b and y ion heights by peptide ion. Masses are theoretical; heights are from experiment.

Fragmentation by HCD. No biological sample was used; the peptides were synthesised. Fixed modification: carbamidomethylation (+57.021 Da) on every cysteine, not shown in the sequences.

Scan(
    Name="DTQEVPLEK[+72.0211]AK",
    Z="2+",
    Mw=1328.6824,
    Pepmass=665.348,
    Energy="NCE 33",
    mz=[147.113,217.082,218.150,345.140,379.226,418.266,428.761,474.183,547.309,573.251,660.393,757.445,856.514,985.556,1113.615],
    intensity=[0.02,0.06,0.03,0.10,0.06,0.12,0.01,0.27,0.08,0.02,0.04,1.00,0.19,0.12,0.02],
    annotation=["y1","b2","y2","b3","y6 2+","y3","y7 2+","b4","y4","b5","y5","y6","y7","y8","y9"]
)

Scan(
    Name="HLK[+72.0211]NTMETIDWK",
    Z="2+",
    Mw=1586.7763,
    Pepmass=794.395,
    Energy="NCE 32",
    mz=[147.113,251.150,333.192,399.202,448.219,451.266,463.724,514.247,561.303,565.309,662.351,666.357,725.866,791.393,797.397,922.434,926.440,1023.482,1027.488,1137.525,1140.572,1255.599,1337.641,1441.678,1450.725],
    intensity=[0.31,0.84,1.00,0.06,0.17,0.12,0.02,0.11,0.12,0.03,0.11,0.08,0.01,0.09,0.16,0.06,0.13,0.11,0.16,0.08,0.03,0.37,0.28,0.01,0.06],
    annotation=["y1","b2","y2","b6 2+","y3","b3","b7 2+","b8 2+","y4","b4","y5","b5","y11 2+","y6","b6","y7","b7","y8","b8","y9","b9","b10","y10","b11","y11"]
)

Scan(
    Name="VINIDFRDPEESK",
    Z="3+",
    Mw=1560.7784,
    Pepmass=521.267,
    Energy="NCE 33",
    mz=[147.113,213.160,234.145,327.203,363.187,492.230,504.243,561.757,589.283,618.299,675.320,702.382,704.310,731.862,860.411,1007.479,1122.506,1235.590],
    intensity=[0.38,0.32,0.68,0.10,0.13,0.04,0.55,0.17,0.81,0.17,1.00,0.04,0.03,0.36,0.05,0.18,0.39,0.05],
    annotation=["y1","b2","y2","b3","y3","y4","y8 2+","y9 2+","y5","y10 2+","y11 2+","b6","y6","y12 2+","y7","y8","y9","y10"]
)

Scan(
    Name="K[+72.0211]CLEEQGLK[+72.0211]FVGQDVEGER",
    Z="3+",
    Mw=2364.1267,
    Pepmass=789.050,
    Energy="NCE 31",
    mz=[175.119,181.095,304.162,361.183,430.695,474.238,490.226,494.738,515.747,568.273,589.294,615.805,668.331,704.321,732.323,817.413,832.380,860.382,889.401,917.403,946.455,988.469,1083.013,1135.538,1335.654,1533.762],
    intensity=[0.21,0.01,0.05,0.37,0.01,0.03,0.15,0.01,0.01,0.06,0.20,0.07,0.02,0.14,0.03,0.01,0.10,0.02,1.00,0.06,0.01,0.35,0.04,0.41,0.08,0.01],
    annotation=["y1","y3 2+","y2","y3","b6 2+","b3","y4","y9 2+","b8 2+","y10 2+","y5","b9 2+","y11 2+","y6","b5","y14 2+","y7","b6","y8","b7","y16 2+","y9","y18 2+","y10","y11","b12"]
)

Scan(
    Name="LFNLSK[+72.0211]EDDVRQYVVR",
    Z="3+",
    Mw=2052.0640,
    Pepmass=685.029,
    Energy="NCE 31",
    mz=[175.119,187.132,261.160,274.187,373.256,375.203,410.743,460.277,510.256,517.791,536.319,575.304,639.826,664.378,739.884,783.400,820.479,839.942,896.963,904.477,919.547,970.497,1034.574],
    intensity=[0.21,0.04,0.28,0.03,0.01,0.23,0.01,0.37,0.01,0.13,0.01,0.10,0.14,0.03,0.16,0.74,0.01,0.42,1.00,0.01,0.03,0.26,0.01],
    annotation=["y1","y3 2+","b2","y2","y3","b3","y6 2+","y7 2+","b8 2+","y8 2+","y4","y9 2+","y10 2+","y5","y11 2+","y12 2+","y6","y13 2+","y14 2+","b7","y7","y15 2+","y8"]
)

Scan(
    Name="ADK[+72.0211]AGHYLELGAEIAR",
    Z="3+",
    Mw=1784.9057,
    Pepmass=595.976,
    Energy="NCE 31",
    mz=[175.119,187.071,244.645,246.156,280.164,326.656,359.240,387.187,408.188,488.283,515.246,529.251,559.320,614.304,616.341,636.341,652.305,664.852,729.425,770.886,800.428,815.368,857.942,858.468,928.452,971.552,1057.495,1134.615,1170.579,1271.674,1427.680],
    intensity=[1.00,0.10,0.01,0.15,0.01,0.09,0.24,0.30,0.10,0.27,0.08,0.06,0.25,0.03,0.89,0.10,0.10,0.06,0.46,0.02,0.03,0.36,0.06,0.43,0.24,0.15,0.24,0.05,0.01,0.02,0.03],
    annotation=["y1","b2","y4 2+","y2","y5 2+","b6 2+","y3","b3","b7 2+","y4","b5","b9 2+","y5","b11 2+","y6","y11 2+","b6","y12 2+","y7","b14 2+","y14 2+","b7","y15 2+","y8","b8","y9","b9","y10","b10","y11","b13"]
)

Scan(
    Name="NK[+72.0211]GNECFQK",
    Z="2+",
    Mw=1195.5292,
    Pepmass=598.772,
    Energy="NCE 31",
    mz=[147.113,275.171,315.166,372.188,422.240,541.750,615.273,882.377,922.372],
    intensity=[0.45,0.21,1.00,0.13,0.29,0.03,0.05,0.19,0.08],
    annotation=["y1","y2","b2","b3","y3","y8 2+","b5","y7","b7"]
)

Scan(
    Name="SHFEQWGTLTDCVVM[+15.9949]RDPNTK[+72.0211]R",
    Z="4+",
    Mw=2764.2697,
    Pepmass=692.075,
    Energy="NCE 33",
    mz=[175.119,225.098,315.138,344.193,372.167,375.235,402.208,408.177,436.688,476.283,479.757,487.212,501.209,553.275,590.326,594.278,602.809,629.268,651.791,652.343,687.378,802.405,815.347,864.393,872.369,973.416,975.972,1086.500,1302.575],
    intensity=[0.18,0.58,0.01,0.02,0.22,0.03,0.01,0.03,0.04,0.03,0.07,0.08,0.22,0.14,0.02,0.02,0.29,0.51,0.02,0.21,1.00,0.12,0.20,0.05,0.17,0.20,0.12,0.05,0.01],
    annotation=["y1","b2","b5 2+","y5 2+","b3","y2","y9 3+","b6 2+","b7 2+","y3","y7 2+","b8 2+","b4","y8 2+","y4","b10 2+","y9 2+","b5","b11 2+","y10 2+","y5","y6","b6","b21 3+","b7","b8","y16 2+","b9","b11"]
)

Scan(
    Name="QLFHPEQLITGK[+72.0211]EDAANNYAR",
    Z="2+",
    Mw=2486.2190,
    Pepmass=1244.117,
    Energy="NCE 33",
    mz=[175.119,242.150,246.156,389.218,409.219,523.262,526.277,637.305,708.342,752.373,779.379,880.431,894.406,981.482,993.515,1023.449,1050.011,1106.599,1123.545,1223.565,1280.587,1381.634,1494.718,1607.802,1735.861,1864.904,1961.956],
    intensity=[0.29,0.30,0.09,0.42,0.10,0.15,0.41,0.09,0.10,0.13,1.00,0.08,0.22,0.05,0.17,0.17,0.19,0.10,0.12,0.07,0.41,0.77,0.42,0.24,0.30,0.12,0.98],
    annotation=["y1","b2","y2","b3","y3","y4","b4","y5","y6","b6","y7","b7","y8","y17 2+","b8","y9","y18 2+","b9","y19 2+","y10","y11","y12","y13","y14","y15","y16","y17"]
)

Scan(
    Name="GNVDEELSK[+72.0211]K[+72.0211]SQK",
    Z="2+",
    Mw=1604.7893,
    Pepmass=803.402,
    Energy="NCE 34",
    mz=[147.113,172.072,271.140,275.171,362.203,386.167,481.779,515.210,562.320,644.252,757.336,762.436,849.468,962.552,1091.594,1220.637,1335.664],
    intensity=[0.41,1.00,0.14,0.07,0.59,0.09,0.04,0.05,0.60,0.08,0.05,0.41,0.97,0.75,0.39,0.32,0.60],
    annotation=["y1","b2","b3","y2","y3","b4","y7 2+","b5","y4","b6","b7","y5","y6","y7","y8","y9","y10"]
)

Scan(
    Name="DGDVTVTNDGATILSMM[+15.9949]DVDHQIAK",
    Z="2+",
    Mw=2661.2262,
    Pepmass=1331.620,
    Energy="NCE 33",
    mz=[147.113,173.056,288.083,331.234,387.151,459.293,488.199,587.267,596.352,688.315,711.378,810.447,917.385,925.474,1072.509,1203.550,1290.582,1403.666,1516.750,1617.797,1745.856],
    intensity=[0.06,0.08,1.00,0.15,0.29,0.11,0.50,0.18,0.88,0.14,0.40,0.27,0.17,0.11,0.15,0.12,0.48,0.41,0.09,0.16,0.11],
    annotation=["y1","b2","b3","y3","b4","y4","b5","b6","y5","b7","y6","y7","b9","y8","y9","y10","y11","y12","y13","y14","y16"]
)

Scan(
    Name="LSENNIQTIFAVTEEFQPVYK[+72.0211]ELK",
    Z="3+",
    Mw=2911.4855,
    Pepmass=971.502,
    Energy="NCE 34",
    mz=[147.113,201.123,260.197,474.774,558.252,589.356,612.337,671.336,752.419,948.540,1160.595,1223.667],
    intensity=[0.28,0.25,0.15,0.14,0.16,0.18,0.14,0.13,0.23,1.00,0.20,0.13],
    annotation=["y1","b2","y2","y7 2+","b5","y4","y9 2+","b6","y5","y7","b10","y9"]
)